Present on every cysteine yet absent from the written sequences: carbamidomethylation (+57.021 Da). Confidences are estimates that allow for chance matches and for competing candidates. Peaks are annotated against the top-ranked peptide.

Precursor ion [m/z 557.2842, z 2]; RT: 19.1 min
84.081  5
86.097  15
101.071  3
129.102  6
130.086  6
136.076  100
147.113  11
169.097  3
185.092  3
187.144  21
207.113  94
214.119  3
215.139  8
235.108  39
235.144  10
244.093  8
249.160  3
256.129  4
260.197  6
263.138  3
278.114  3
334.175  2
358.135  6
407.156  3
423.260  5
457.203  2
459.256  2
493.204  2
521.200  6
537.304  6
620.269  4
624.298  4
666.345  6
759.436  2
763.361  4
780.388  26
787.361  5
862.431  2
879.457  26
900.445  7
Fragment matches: 147.113 is y1 +K, 260.197 is y2 +L, 423.260 is y3 +Y, 537.304 is y4 +N, 666.345 is y5 +E, 780.388 is y6 +N, 879.457 is y7 +V, 235.108 is b2 +AY, 334.175 is b3 +V, 129.102 is y1-18, 130.086 is y1-17, 763.361 is y6-17, 862.431 is y7-17, 207.113 is a2, 214.119 is internal VN, 235.144 is internal YV-28, 244.093 is internal NE, 263.138 is internal YV, 278.114 is internal NY, 358.135 is internal NEN, 407.156 is internal ENY, 457.203 is internal VNEN, 521.200 is internal NENY, 84.081 is immonium K-17, 86.097 is immonium L/I, 136.076 is immonium Y
Best hit: AYVNENYLK
Reliability: 0.99
Modified residues: none; Molecular formula: C51H76N12O16; Monoisotopic mass: 1112.5502 Da; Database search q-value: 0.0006; Taxon: Thermoclostridium stercorarium; Observed mass: 1112.554 Da; Order taken from the database: A1-Y2

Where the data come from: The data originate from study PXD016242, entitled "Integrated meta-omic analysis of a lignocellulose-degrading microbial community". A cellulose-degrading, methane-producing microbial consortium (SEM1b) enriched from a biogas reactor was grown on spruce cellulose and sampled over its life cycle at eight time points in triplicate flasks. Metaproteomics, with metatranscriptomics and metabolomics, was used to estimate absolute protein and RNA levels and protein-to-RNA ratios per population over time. Experimental condition: organism: SEM1b microbial consortium (Ruminiclostridium thermocellum, Coprothermobacter proteolyticus, Methanothermobacter thermautotrophicus and others); material: cells from culture; medium: spruce cellulose medium; time: 38 h. Protease for the digest: trypsin. Spectra were acquired by HCD fragmentation; the instrument was Q Exactive.